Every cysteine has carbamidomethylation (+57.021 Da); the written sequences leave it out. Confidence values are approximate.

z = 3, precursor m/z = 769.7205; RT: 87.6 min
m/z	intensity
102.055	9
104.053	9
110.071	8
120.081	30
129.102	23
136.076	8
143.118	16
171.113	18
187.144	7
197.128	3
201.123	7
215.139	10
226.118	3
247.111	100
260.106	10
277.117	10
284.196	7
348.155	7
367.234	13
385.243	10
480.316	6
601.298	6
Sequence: AVLTIDETGTEAAAATVFEAVPM
Posterior probability: 0.60
Other possibilities: nothing close
Precursor neutral mass: 2306.140 Da
Fragment matches: 247.11 is y2 +PM; 171.11 is b2 +AV; 284.20 is b3 +L; 385.24 is b4 +T; 367.23 is b4-H2O; 480.32 is b5-H2O; 143.12 is a2; 187.14 is int(LT-CO); 197.13 is int(VP); 201.12 is int(TV); 215.14 is int(LT); 277.12 is int(FE); 348.16 is int(FEA); 102.06 is imm E; 104.05 is imm M; 120.08 is imm F

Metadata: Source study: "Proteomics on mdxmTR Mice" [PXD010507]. The sample originates from Mus musculus. Experimental condition: strain: mdxmTR; material: skeletal muscle. The enzyme used for digestion was trypsin. Which instrument? Q Exactive.